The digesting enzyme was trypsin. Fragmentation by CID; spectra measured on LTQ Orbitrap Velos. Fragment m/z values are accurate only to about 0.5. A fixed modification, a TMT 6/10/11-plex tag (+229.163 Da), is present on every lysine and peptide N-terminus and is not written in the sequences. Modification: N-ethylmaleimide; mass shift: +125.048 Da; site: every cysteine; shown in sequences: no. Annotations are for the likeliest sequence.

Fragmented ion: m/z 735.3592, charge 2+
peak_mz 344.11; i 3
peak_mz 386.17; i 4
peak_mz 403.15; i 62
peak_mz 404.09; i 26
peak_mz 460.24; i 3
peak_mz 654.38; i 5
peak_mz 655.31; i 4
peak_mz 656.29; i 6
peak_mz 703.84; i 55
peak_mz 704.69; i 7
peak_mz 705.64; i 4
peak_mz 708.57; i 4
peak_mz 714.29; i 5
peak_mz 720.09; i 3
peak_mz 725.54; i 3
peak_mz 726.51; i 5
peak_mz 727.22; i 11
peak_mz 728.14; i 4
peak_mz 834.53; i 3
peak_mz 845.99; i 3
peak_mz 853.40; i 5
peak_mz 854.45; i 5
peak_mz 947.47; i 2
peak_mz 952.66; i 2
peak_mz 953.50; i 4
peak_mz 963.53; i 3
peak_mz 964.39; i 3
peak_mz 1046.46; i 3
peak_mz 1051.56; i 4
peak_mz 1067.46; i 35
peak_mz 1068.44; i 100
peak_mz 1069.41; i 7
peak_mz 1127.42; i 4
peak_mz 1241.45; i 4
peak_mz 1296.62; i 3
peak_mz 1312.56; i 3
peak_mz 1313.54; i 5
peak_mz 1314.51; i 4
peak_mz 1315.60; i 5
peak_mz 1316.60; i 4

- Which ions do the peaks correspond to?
  b1+ 344.11
y2-NH3+ 386.17
y2+ 403.15
b3+ 654.38
b4+ 725.54
precursor-H2O++ 726.51
b5+ 853.40
b6+ 952.66
y7+ 963.53
b7+ 1067.46

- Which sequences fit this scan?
  NYFAQVDCR (0.99)

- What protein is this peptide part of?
  Anaphase-promoting complex subunit 5 (Anapc5, Q8BTZ4), residues 684 to 692.

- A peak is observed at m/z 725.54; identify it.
  The peak at m/z 725.54 belongs to b4+, i.e. the first 4 residues (NYFA), charge 1+.

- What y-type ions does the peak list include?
  y2 and y7.

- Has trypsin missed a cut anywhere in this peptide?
  There are none.